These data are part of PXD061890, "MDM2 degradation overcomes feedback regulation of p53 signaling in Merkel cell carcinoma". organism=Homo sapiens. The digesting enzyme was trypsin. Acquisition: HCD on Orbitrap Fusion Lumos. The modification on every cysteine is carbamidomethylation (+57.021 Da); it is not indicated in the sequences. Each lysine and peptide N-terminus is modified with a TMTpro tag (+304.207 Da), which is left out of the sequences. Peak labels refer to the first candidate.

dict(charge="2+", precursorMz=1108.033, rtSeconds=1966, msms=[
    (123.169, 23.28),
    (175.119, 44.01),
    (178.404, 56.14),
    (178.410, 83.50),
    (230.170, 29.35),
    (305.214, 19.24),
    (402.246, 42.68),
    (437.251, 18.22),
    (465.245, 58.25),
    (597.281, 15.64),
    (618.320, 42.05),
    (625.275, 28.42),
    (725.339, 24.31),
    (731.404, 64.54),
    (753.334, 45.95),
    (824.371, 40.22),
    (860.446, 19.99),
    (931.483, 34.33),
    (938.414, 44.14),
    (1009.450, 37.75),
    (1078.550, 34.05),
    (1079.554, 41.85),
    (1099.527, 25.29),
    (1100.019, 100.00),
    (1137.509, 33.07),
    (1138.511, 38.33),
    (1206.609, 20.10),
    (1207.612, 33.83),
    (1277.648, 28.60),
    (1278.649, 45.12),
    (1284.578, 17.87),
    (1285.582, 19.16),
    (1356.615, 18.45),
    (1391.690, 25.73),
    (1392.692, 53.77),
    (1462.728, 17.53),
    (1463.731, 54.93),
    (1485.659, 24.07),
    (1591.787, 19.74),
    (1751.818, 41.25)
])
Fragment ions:
| m/z | ion |
|---|---|
| 731.404 | y6+ |
| 465.245 | b1+ |
| 753.334 | b3+ |
| 938.414 | b5+ |
| 175.119 | y1+ |
| 402.246 | y3+ |
| 618.320 | y5+ |
| 1079.554 | y9+ iso1 |
| 824.371 | b4+ |
| 1138.511 | b7+ iso1 |
| 1009.450 | b6+ |
| 931.483 | y8+ |
| 1078.550 | y9+ |
| 1137.509 | b7+ |
| 1277.648 | y11+ |
| 625.275 | b2+ |
| 1391.690 | y12+ |
| 1099.527 | precursor-NH3++ |
| 725.339 | a3+ |
| 1206.609 | y10+ |
| 860.446 | y7+ |
| 305.214 | cleaved tag |
| 1285.582 | b8+ iso1 |
| 437.251 | a1+ |
| 1284.578 | b8+ |
| 1462.728 | y13+ |
| 597.281 | a2+ |
ID: CCQANAQFAEISENLR (confidence 0.99)
Modifications: only the fixed ones
Monoisotopic mass: 2214.0482 Da
Backbone bonds with an ion: 13 of 15
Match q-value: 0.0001
From protein: Breakpoint cluster region protein (BCR, P11274)
Protein positions: 608-623
Species: Homo sapiens
Measured neutral mass: 2214.051 Da
Residues the ladder does not order: S12-E13, N14-L15